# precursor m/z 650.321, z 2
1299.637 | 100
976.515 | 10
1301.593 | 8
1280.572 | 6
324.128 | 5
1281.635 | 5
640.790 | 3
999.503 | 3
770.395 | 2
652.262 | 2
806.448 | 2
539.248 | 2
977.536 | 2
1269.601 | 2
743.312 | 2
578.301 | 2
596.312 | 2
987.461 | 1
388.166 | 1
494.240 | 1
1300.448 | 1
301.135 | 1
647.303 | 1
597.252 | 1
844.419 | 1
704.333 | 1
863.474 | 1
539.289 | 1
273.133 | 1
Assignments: {"y7": 770.395, "y10": 999.503, "b2": 301.135, "b3": 388.166, "a2": 273.133}
Match: HYSAAPVC(+57.02)APAR
Probability correct: 90%
Modifications: carbamidomethylation on C8
Formula: C56H86N18O16S
Cleavages seen: 3 of 11
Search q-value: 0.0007
Measured neutral mass: 1298.627 Da

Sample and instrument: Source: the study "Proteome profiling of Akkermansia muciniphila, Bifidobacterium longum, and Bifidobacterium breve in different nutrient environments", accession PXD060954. The material is from Akkermansia muciniphila ATCC BAA-835. The sample: strain: ATCC BAA-835; treatment: monoculture; medium: BHI base medium; material: cell pellet; time: 24 h. enzyme=trypsin. Data were collected on timsTOF Pro.